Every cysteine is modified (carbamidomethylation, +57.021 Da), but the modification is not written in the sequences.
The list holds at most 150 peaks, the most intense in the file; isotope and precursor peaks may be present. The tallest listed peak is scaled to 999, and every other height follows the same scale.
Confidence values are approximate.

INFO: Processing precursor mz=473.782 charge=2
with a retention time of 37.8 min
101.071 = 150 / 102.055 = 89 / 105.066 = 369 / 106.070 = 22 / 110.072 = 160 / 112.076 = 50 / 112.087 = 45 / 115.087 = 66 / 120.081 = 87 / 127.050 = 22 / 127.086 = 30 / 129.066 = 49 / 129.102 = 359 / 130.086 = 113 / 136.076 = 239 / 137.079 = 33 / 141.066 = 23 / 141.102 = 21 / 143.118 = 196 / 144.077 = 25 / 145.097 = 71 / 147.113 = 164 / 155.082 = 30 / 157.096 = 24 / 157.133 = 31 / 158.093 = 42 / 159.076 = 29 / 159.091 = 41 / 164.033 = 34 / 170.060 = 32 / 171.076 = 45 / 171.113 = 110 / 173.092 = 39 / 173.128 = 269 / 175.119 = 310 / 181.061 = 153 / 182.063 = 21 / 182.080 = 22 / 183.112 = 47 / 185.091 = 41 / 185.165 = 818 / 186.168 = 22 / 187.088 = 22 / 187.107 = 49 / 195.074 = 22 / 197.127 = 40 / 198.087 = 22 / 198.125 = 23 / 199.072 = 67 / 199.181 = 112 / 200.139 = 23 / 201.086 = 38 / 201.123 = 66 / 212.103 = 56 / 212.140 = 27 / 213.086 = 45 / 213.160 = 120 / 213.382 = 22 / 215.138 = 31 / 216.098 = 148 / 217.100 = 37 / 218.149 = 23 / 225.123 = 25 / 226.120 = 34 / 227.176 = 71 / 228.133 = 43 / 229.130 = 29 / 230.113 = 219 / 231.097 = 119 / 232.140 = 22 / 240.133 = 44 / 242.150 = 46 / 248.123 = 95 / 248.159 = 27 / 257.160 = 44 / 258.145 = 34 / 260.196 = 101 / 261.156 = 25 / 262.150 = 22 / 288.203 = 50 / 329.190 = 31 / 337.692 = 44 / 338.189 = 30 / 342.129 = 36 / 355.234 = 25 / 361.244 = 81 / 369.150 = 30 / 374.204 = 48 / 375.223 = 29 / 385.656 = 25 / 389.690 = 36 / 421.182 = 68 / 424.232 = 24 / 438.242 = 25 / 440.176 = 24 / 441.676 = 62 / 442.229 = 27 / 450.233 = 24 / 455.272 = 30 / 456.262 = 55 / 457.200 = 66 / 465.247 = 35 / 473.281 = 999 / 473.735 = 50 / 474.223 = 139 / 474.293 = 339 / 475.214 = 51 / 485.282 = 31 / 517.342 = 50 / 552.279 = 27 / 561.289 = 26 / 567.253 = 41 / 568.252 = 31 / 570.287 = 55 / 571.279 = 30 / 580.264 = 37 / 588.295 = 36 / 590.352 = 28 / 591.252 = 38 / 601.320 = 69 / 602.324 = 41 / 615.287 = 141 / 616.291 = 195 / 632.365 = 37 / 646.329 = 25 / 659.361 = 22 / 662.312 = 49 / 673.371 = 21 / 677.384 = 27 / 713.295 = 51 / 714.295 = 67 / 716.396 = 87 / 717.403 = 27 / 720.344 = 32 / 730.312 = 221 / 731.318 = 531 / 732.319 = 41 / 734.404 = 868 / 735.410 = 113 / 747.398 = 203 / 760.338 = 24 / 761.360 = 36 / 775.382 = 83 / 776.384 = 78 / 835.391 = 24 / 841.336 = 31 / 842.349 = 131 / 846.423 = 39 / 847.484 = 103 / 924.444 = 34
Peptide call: VIGSTQTIK
Confidence: near certain, 99%
Mods: none
Explained intensity: 25%
Bonds covered: 7 of 8
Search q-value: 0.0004
Taxon: Mus musculus
Measured neutral mass: 945.549 Da
Order not shown by the fragments: T5-Q6
Peak annotations:
m/z 101.071: imm(Q)
m/z 129.102: y1-H2O
m/z 130.086: y1-NH3
m/z 147.113: y1
m/z 185.165: a2
m/z 186.168: a2 13C
m/z 213.160: b2
m/z 240.133: int. IGS-H2O
m/z 258.145: int. IGS
m/z 260.196: y2
m/z 361.244: y3
m/z 590.352: y5
m/z 677.384: y6
m/z 716.396: y7-H2O
m/z 717.403: y7-H2O 13C
m/z 734.404: y7
m/z 735.410: y7 13C
m/z 847.484: y8

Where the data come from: Material from Mus musculus was analysed. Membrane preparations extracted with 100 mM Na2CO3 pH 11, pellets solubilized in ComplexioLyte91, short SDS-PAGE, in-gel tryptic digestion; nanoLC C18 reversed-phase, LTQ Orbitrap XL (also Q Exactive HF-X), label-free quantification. Sample conditions: genotype: wild type; material: bladder; extract: integral membrane fraction (carbonate-extracted); time: adult. The digestion used trypsin.